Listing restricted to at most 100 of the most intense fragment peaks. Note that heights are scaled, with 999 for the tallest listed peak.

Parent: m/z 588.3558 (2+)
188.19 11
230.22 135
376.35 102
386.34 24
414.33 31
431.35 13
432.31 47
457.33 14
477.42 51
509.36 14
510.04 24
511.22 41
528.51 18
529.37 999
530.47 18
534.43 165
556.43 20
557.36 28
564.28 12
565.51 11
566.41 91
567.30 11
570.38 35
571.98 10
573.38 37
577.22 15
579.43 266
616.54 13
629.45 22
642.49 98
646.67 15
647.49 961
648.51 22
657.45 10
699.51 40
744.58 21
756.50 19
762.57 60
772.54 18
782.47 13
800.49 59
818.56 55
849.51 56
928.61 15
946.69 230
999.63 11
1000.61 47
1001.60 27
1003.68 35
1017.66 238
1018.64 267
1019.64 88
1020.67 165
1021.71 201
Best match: [TMT6plex]-PSDLGTK[TMT6plex] [high, 99%]
Modified residues: a TMT 6/10/11-plex tag on the N-terminus and a TMT 6/10/11-plex tag on K7 | Calculated monoisotopic mass: 1174.6963 Da | Error: +0.6 ppm | Intensity explained: 60% | Protein: Stress-induced-phosphoprotein 1 (STIP1, P31948) | Position in protein: 163-169 | Protein's organism: Homo sapiens
Fragment matches:
376.35	y1
477.42	y2
534.43	y3
647.49	y4
762.57	y5
849.51	y6
414.33	b2
529.37	b3
642.49	b4
699.51	b5
800.49	b6
629.45	y4-H2O
744.58	y5-H2O
511.22	b3-H2O
386.34	a2
579.43	parent-H2O++
530.47	b3 isotope
648.51	y4 isotope

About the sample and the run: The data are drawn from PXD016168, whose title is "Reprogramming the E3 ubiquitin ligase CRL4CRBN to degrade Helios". Sample source (organism): Homo sapiens. For digestion, trypsin was used. Spectra were recorded on Orbitrap Fusion Lumos using CID fragmentation. Fragment m/z values are accurate only to about 0.5.